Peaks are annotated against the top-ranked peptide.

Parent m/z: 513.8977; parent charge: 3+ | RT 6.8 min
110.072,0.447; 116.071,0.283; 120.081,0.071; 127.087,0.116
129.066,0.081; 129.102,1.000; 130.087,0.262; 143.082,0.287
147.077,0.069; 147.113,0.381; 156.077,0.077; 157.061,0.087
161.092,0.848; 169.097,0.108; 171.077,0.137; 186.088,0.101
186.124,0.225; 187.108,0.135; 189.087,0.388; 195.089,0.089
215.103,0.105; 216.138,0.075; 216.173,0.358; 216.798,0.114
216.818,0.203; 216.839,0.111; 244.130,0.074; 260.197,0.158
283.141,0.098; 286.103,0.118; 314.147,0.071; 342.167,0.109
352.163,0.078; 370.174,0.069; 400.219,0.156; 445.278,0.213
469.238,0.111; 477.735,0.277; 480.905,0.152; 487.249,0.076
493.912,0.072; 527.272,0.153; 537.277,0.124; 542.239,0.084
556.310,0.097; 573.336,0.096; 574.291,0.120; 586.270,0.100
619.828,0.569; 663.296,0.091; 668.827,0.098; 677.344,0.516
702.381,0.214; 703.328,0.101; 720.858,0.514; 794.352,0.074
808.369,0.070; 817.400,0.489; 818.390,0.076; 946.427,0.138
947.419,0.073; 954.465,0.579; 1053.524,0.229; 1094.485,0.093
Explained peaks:
m/z 147.077: y1
m/z 574.291: y5
m/z 703.328: y6
m/z 946.427: y8
m/z 542.239: y9^2
m/z 663.296: y12^2
m/z 215.103: b2
m/z 129.066: y1-H2O
m/z 187.108: a2
m/z 244.130: a3
m/z 110.072: imm H
Best match: VDGQGHENEGDRVQ [90%]
Modified residues: none
Molecular formula: C60H94N22O26
Calculated mass: 1538.6710 Da
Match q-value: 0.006
From protein: Uncharacterized protein (HERILL_LOCUS142, A0A7R8YKT0)
Residues: 39-52
Order not shown by the fragments: V1-D2, G3-G5, E7-N8, G10-V13
Another precursor seems to contribute: TSDGKVHDEQGQLK, 3+, precursor 514.59. Ions: y1 147.113, b2 189.087, y2 260.197, y4 445.278, y5 573.336, y6 702.381, y8 954.465

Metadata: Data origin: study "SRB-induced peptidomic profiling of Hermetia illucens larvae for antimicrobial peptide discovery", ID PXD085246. The material is from Hermetia illucens. Conditions of this sample: material: whole larvae; time: fifth-instar larvae, 24 h after challenge; treatment: untreated control; extract: 8 M urea lysate, ultrafiltration filtrate (peptides). Peptides analyzed as is, no protease digest. Spectra were recorded on Q Exactive HF-X using HCD fragmentation.